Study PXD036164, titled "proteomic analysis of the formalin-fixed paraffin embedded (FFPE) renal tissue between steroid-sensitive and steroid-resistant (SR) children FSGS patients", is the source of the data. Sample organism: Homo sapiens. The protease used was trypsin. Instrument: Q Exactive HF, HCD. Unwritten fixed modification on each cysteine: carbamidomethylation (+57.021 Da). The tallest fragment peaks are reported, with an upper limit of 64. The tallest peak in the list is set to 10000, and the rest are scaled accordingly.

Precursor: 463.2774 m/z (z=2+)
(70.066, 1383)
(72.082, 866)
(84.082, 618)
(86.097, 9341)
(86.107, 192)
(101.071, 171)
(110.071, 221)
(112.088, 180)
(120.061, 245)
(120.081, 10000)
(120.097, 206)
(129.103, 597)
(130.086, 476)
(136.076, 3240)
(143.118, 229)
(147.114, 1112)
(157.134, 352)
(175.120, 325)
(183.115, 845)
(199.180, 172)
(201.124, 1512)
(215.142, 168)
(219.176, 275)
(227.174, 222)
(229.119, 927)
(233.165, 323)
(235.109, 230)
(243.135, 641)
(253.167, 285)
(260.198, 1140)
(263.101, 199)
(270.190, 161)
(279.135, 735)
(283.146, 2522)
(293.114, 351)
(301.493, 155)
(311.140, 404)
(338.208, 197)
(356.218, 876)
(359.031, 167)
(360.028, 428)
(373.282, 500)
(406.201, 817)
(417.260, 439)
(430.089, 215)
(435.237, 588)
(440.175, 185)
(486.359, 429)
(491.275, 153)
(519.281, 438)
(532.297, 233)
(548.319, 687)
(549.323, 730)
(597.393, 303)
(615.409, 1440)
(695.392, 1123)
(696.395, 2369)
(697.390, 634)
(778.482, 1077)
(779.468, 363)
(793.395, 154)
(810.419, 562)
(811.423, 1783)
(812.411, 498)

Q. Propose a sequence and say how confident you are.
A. FYELLIK
How sure: 0.99

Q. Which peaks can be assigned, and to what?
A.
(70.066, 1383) [unknown]
(72.082, 866) [unknown]
(84.082, 618) [imm. K-NH3]
(86.097, 9341) [imm. L/I]
(86.107, 192) [unknown]
(101.071, 171) [unknown]
(110.071, 221) [unknown]
(112.088, 180) [unknown]
(120.061, 245) [unknown]
(120.081, 10000) [imm. F]
(120.097, 206) [unknown]
(129.103, 597) [y1-H2O]
(130.086, 476) [y1-NH3]
(136.076, 3240) [imm. Y]
(143.118, 229) [unknown]
(147.114, 1112) [y1]
(157.134, 352) [unknown]
(175.120, 325) [unknown]
(183.115, 845) [unknown]
(199.180, 172) [internal LL-CO]
(201.124, 1512) [unknown]
(215.142, 168) [internal EL-CO]
(219.176, 275) [unknown]
(227.174, 222) [internal LL]
(229.119, 927) [unknown]
(233.165, 323) [unknown]
(235.109, 230) [unknown]
(243.135, 641) [internal EL]
(253.167, 285) [unknown]
(260.198, 1140) [y2]
(263.101, 199) [unknown]
(270.190, 161) [unknown]
(279.135, 735) [unknown]
(283.146, 2522) [a2]
(293.114, 351) [internal YE]
(301.493, 155) [unknown]
(311.140, 404) [b2]
(338.208, 197) [internal ELL-H2O]
(356.218, 876) [internal ELL]
(359.031, 167) [unknown]
(360.028, 428) [unknown]
(373.282, 500) [y3]
(406.201, 817) [internal YEL]
(417.260, 439) [unknown]
(430.089, 215) [unknown]
(435.237, 588) [unknown]
(440.175, 185) [b3]
(486.359, 429) [y4]
(491.275, 153) [unknown]
(519.281, 438) [internal YELL]
(532.297, 233) [unknown]
(548.319, 687) [unknown]
(549.323, 730) [unknown]
(597.393, 303) [y5-H2O]
(615.409, 1440) [y5]
(695.392, 1123) [unknown]
(696.395, 2369) [unknown]
(697.390, 634) [unknown]
(778.482, 1077) [y6]
(779.468, 363) [unknown]
(793.395, 154) [unknown]
(810.419, 562) [unknown]
(811.423, 1783) [unknown]
(812.411, 498) [unknown]